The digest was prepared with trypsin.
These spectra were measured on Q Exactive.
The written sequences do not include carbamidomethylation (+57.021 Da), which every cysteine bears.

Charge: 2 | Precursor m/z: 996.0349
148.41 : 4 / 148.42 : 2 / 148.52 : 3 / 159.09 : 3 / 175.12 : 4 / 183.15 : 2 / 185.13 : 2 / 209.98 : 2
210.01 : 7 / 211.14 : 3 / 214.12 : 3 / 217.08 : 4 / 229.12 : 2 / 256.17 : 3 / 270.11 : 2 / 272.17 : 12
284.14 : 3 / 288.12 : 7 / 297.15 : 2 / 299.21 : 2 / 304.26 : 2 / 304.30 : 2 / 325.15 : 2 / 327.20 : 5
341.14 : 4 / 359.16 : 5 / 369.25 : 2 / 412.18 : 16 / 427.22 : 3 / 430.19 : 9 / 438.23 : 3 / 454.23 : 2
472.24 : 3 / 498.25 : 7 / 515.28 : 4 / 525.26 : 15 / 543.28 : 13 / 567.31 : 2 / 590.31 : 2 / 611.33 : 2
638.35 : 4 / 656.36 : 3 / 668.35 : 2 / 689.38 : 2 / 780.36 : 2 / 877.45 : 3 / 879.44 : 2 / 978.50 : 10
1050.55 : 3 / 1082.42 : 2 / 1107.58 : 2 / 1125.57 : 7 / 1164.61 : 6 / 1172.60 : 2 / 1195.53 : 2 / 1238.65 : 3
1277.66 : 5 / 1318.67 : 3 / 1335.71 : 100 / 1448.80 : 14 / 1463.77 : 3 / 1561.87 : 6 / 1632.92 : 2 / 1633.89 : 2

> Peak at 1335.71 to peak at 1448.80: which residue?
Measured gap 113.09 versus residue mass 113.08: a match to leucine or isoleucine (L/I).

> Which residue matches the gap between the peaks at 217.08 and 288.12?
Spacing 71.04 -> alanine (A), residue mass 71.04.

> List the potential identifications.
SEAAALLPLFTSTVCAALR, firm

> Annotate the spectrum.
* 175.12 = y1
* 183.15 = internal-LP-CO
* 185.13 = internal-AL
* 211.14 = internal-LP
* 214.12 = internal-AAA
* 217.08 = b2
* 256.17 = internal-AAL
* 270.11 = b3-H2O
* 288.12 = b3
* 327.20 = internal-AAAL
* 341.14 = b4-H2O
* 359.16 = b4
* 369.25 = internal-AALL
* 412.18 = b5-H2O
* 430.19 = b5
* 515.28 = a6
* 525.26 = b6-H2O
* 543.28 = b6
* 590.31 = y5
* 638.35 = b7-H2O
* 656.36 = b7
* 668.35 = y12++
* 689.38 = y6
* 877.45 = y8
* 978.50 = y9
* 1125.57 = y10
* 1238.65 = y11
* 1318.67 = y12-NH3
* 1335.71 = y12
* 1448.80 = y13
* 1561.87 = y14
* 1632.92 = y15

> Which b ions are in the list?
b2, b3, b4, b5, b6 and b7.

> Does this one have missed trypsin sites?
The peptide contains none.